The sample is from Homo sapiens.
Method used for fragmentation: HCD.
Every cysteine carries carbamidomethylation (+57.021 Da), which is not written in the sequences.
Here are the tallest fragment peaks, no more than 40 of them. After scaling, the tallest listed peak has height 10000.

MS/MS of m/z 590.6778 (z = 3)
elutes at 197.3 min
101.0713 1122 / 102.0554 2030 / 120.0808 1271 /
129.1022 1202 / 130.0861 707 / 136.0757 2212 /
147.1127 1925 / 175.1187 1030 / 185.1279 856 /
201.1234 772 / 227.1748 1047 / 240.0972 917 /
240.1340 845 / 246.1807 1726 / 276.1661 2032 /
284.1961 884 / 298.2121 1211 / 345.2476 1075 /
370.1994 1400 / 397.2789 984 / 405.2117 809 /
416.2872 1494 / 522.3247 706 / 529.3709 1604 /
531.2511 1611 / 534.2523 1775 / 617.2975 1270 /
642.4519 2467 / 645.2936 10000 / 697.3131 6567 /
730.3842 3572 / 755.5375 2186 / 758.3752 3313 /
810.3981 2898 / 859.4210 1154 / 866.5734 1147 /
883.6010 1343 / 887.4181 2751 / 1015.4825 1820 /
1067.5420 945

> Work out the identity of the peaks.
y1: 147.1127
y2: 246.1807
y3: 345.2476
y4: 416.2872
y5: 529.3709
y6: 642.4519
y7: 755.5375
y8: 883.6010
b5: 531.2511
b6: 645.2936
b7: 758.3752
b8: 887.4181
b9: 1015.4825
y1-H2O: 129.1022
y1-NH3: 130.0861
y8-NH3: 866.5734
a6: 617.2975
a7: 730.3842
a8: 859.4210
int(LA): 185.1279
int(LL): 227.1748
int(LAV): 284.1961
int(LLA): 298.2121
int(LLAV): 397.2789
immonium Q: 101.0713
immonium E: 102.0554

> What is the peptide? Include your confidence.
RETSGNLEQLLLAVVK, near certain